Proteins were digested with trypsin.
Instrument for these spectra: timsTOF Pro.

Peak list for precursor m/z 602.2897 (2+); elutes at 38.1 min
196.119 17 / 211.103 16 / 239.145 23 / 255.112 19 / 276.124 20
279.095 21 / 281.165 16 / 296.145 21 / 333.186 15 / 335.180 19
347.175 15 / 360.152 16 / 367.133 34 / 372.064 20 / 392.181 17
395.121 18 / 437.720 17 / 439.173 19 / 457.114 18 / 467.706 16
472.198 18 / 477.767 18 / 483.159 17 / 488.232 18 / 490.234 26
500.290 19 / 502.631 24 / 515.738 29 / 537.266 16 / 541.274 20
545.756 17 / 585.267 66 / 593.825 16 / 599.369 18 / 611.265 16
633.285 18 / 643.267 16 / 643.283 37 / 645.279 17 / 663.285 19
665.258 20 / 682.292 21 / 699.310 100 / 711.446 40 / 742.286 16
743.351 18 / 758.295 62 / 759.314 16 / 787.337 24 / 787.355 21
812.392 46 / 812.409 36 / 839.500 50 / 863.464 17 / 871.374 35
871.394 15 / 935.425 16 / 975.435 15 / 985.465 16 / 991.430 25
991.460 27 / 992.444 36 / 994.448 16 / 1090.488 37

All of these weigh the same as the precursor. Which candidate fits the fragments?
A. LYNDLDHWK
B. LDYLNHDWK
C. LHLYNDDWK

Option B.

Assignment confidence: 0.99
Annotation: [(333.186, "y2+"), (585.267, "y4+"), (699.310, "y5+"), (812.409, "y6+"), (488.232, "y7++"), (1090.488, "y8+"), (545.756, "y8++"), (392.181, "b3+"), (871.394, "b7+"), (682.292, "y5-NH3+"), (211.103, "b2-H2O+"), (367.133, "internal NHD")]